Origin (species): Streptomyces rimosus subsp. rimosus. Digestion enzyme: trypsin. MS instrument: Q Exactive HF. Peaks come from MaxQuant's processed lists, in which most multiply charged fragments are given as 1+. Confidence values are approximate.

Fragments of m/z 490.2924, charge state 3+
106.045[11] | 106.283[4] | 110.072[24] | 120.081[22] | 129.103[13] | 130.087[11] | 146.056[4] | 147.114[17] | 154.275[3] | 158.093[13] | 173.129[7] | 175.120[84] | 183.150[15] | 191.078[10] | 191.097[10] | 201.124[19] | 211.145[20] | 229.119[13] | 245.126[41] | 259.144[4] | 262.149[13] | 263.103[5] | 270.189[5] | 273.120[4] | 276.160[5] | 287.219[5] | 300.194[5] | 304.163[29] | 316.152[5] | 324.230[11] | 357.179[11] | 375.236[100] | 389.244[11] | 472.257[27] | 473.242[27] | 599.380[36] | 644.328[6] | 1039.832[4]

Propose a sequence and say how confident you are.
1. ISSIQDLLPLLEK [99%]

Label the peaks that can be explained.
129.103,y1-H2O
130.087,y1-NH3
147.114,y1
173.129,a2
201.124,b2
276.160,y2
300.194,y5^2+
389.244,y3
599.380,y5
644.328,b6